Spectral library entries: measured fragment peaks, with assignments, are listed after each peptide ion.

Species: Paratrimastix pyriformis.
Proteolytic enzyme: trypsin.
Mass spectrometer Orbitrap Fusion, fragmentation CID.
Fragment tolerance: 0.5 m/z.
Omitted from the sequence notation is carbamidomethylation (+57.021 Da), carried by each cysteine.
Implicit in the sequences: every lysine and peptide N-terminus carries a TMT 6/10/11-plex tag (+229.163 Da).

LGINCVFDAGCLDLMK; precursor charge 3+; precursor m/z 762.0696
  [376.34,50] [y1]
  [377.35,11] [y1 M+1]
  [398.54,4]
  [444.01,6]
  [446.24,5]
  [507.32,55] [y2]
  [508.39,11] [y2 M+1]
  [513.40,5] [b3]
  [517.45,8]
  [575.04,9] [b8(2+)]
  [610.62,22] [b9(2+)]
  [620.41,13] [y3]
  [621.46,4] [y3 M+1]
  [632.18,6]
  [639.02,17] [b10(2+)]
  [647.54,6]
  [673.61,11]
  [719.08,17] [b11(2+)]
  [730.23,14]
  [735.40,26] [y4]
  [736.59,10] [y4 M+1]
  [775.53,6] [b12(2+)]
  [776.28,4]
  [824.25,6]
  [833.29,46] [b13(2+)]
  [848.53,8] [y5]
  [849.78,4]
  [886.58,14] [b6 or y13(2+)]
  [887.67,7]
  [889.95,100]
  [955.53,64]
  [1033.61,10] [b7]
  [1034.74,8] [b7 M+1]
  [1065.61,5] [y7]
  [1148.65,6] [b8]
  [1149.64,4] [b8 M+1]
  [1219.71,10] [b9]
  [1220.72,9] [b9 M+1]
  [1276.75,4] [b10]
  [1277.74,4] [b10 M+1]
Estimated probability: 99%

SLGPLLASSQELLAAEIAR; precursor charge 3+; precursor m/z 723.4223
  [246.24,10] [y2]
  [359.27,12] [y3]
  [405.69,8]
  [406.34,5]
  [441.33,10] [b7(2+)]
  [487.33,5] [b3]
  [488.25,39] [y4]
  [489.18,13] [y4 M+1]
  [519.42,5] [b9-H2O(2+)]
  [559.26,47] [y5]
  [560.27,15] [y5 M+1]
  [574.40,5]
  [591.62,5]
  [630.26,44] [y6]
  [631.31,16] [y6 M+1]
  [648.64,4]
  [657.25,74] [b11(2+)]
  [670.61,4]
  [697.32,9] [b5]
  [704.76,9]
  [705.86,7]
  [711.71,18]
  [713.66,45] [b12(2+)]
  [729.51,4]
  [743.50,20] [y7]
  [744.48,7] [y7 M+1]
  [761.31,5]
  [770.24,65] [b13(2+)]
  [805.85,100] [b14(2+)]
  [810.52,14] [b6]
  [811.42,17]
  [841.39,61] [y16(2+) or b15(2+)]
  [856.62,15] [y8]
  [881.51,15] [b7]
  [882.69,9] [b7 M+1]
  [905.77,25] [b16(2+)]
  [962.46,33] [b17(2+)]
  [985.52,9] [y9]
  [986.61,5] [y9 M+1]
  [997.97,31] [b18(2+)]
Estimated probability: 99%

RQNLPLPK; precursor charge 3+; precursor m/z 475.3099
  [183.27,5]
  [230.23,22]
  [237.16,10] [y2(2+)]
  [300.85,8]
  [306.37,7]
  [314.78,18] [b3(2+)]
  [318.25,7]
  [319.23,4]
  [356.16,5]
  [357.42,54]
  [359.24,4] [y1-NH3]
  [362.67,7]
  [371.18,22] [b4(2+)]
  [371.84,6]
  [376.37,24] [y1]
  [397.99,9]
  [405.94,6]
  [408.76,5]
  [411.49,9]
  [419.21,7]
  [419.86,69] [b5(2+)]
  [443.57,18]
  [453.66,22]
  [455.33,18] [y2-H2O]
  [459.51,5]
  [460.69,4]
  [462.48,40]
  [466.28,6]
  [467.61,7]
  [468.96,5]
  [469.75,31] [precursor-H2O(3+)]
  [533.90,12]
  [586.29,6] [y3]
  [597.91,6]
  [611.39,11] [b3-NH3]
  [634.68,100]
  [683.53,33] [y4]
  [724.38,8]
  [741.50,9] [b4]
  [951.61,6] [b6]
Estimated probability: 99%